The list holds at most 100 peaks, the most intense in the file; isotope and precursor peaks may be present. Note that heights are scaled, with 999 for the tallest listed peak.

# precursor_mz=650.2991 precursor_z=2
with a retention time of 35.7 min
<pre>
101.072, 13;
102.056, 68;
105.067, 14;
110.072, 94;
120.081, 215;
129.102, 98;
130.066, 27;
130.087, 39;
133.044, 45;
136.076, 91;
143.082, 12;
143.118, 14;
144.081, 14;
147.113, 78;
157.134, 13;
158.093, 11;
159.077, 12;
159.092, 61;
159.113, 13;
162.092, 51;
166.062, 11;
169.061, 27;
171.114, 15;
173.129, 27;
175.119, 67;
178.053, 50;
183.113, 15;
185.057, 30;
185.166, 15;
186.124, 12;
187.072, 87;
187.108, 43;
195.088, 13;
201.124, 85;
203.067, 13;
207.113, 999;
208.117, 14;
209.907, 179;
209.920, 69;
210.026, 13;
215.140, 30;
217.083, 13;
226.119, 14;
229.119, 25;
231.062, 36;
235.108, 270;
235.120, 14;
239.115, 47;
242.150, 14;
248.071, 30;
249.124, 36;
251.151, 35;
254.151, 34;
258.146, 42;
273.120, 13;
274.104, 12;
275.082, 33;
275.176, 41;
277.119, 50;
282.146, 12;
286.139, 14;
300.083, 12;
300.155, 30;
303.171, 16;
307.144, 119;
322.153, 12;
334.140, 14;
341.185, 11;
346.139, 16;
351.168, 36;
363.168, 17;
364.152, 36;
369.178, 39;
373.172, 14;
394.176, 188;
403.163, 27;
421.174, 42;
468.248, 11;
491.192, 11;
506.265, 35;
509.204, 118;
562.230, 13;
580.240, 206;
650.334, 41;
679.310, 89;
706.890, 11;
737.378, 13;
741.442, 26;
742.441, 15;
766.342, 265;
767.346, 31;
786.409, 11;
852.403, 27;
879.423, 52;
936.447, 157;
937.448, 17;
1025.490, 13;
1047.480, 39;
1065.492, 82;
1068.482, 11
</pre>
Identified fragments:
- 102.056: imm. E
- 120.081: imm. F
- 129.102: y1-H2O+
- 130.087: y1-NH3+
- 133.044: imm. C(cam)
- 143.118: internal GL-CO
- 147.113: y1+
- 159.077: internal EG-CO
- 159.113: internal SV-CO
- 169.061: internal EG-H2O
- 171.114: internal GL
- 173.129: internal LS-CO
- 183.113: internal LS-H2O
- 185.057: internal DS-H2O
- 187.072: internal EG
- 187.108: internal SV
- 201.124: internal LS
- 203.067: internal DS
- 207.113: a2+
- 208.117: a2+ isotope
- 235.108: b2+
- 248.071: internal SC[Carbamidomethyl]
- 249.124: internal FE-CO
- 258.146: internal GLS
- 274.104: internal ADS
- 277.119: internal FE
- 282.146: internal EGL-H2O
- 286.139: internal VAD
- 300.155: internal EGL
- 307.144: y2+
- 334.140: internal FEG
- 346.139: b3-H2O+
- 364.152: b3+
- 373.172: internal SVAD
- 394.176: y3+
- 403.163: b4-H2O+
- 421.174: b4+
- 491.192: y4-H2O+
- 509.204: y4+
- 562.230: y5-H2O+
- 580.240: y5+
- 679.310: y6+
- 766.342: y7+
- 767.346: y7+ isotope
- 879.423: y8+
- 936.447: y9+
- 937.448: y9+ isotope
- 1047.480: y10-H2O+
- 1065.492: y10+
Peptide call: SFEGLSVADSC[Carbamidomethyl]K - 0.99
Modifications: carbamidomethylation on C11
Theoretical neutral mass: 1298.5813 Da
Bond coverage: 10 of 11
Neutral mass: 1298.584 Da

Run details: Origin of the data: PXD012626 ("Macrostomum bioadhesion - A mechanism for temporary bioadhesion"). The sample was taken from Macrostomum lignano. Conditions of this sample: strain: DV1; material: tail tissue; extract: deglycosylated. Peptides were produced with trypsin as the protease. Recorded with HCD fragmentation (instrument: Q Exactive).